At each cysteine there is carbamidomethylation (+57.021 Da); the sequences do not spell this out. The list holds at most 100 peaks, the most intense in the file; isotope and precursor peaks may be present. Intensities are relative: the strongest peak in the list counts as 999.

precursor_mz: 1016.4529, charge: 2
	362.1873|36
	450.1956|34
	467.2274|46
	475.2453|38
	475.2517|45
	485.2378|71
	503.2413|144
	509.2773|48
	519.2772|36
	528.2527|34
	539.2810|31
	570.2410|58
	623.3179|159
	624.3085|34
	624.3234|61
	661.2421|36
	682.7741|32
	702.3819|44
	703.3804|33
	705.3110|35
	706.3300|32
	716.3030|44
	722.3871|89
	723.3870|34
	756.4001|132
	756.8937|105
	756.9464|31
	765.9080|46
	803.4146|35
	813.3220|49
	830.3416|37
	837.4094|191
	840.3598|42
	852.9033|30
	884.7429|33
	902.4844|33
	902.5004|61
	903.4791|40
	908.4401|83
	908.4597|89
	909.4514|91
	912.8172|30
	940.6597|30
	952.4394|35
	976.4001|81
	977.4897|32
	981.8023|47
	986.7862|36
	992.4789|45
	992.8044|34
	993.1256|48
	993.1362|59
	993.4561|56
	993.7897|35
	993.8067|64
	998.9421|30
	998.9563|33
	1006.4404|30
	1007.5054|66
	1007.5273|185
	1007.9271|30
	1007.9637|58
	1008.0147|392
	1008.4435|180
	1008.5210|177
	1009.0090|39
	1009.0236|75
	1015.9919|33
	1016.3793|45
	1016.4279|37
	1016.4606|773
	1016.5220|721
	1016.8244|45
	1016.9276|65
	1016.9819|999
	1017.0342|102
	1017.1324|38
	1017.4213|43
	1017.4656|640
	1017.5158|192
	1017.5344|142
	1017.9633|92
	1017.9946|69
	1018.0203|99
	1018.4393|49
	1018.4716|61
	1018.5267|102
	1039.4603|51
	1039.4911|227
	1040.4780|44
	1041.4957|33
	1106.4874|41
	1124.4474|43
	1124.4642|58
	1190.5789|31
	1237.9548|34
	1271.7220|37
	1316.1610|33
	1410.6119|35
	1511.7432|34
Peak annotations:
y5 509.2773
y6 +N 623.3179
y7 +V 722.3871
y8 +D 837.4094
y9 +A 908.4401
y10 +M 1039.4911
b6 716.3030
b7 +N 830.3416
b9 +YM 1124.4642
b5-H2O 570.2410
b7-NH3 813.3220
b8-NH3 976.4001
prec-NH3++ 1007.9271
prec++ 1016.4606
y6 iso1 624.3234
y7 iso1 723.3870
y9 iso1 909.4514
Suggested sequence: ELTDEQNYMADVNFGTGK [0.99]
Modifications: none
Formula: C86H130N22O33S
Monoisotopic mass: 2030.8891 Da
Precursor mass error: +1.0 ppm
Backbone bonds with an ion: 8 of 17
Protein match: Tubulin-like protein CetZ (NEF87_000702, A0ABY6HLN4)
Precursor neutral mass: 2030.891 Da

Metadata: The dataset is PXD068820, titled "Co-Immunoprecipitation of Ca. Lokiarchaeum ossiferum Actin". Sample from Candidatus Lokiarchaeum ossiferum. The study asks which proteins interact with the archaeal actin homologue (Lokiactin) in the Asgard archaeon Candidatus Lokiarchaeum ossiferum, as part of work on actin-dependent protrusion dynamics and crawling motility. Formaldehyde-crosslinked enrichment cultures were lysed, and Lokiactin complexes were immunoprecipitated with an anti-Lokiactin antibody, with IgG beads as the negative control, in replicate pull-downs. Sample conditions: material: formaldehyde-crosslinked cell lysate; treatment: anti-Lokiactin antibody pull-down; extract: immunoprecipitation, on-bead digest. The digestion used trypsin. The spectra were recorded on timsTOF HT.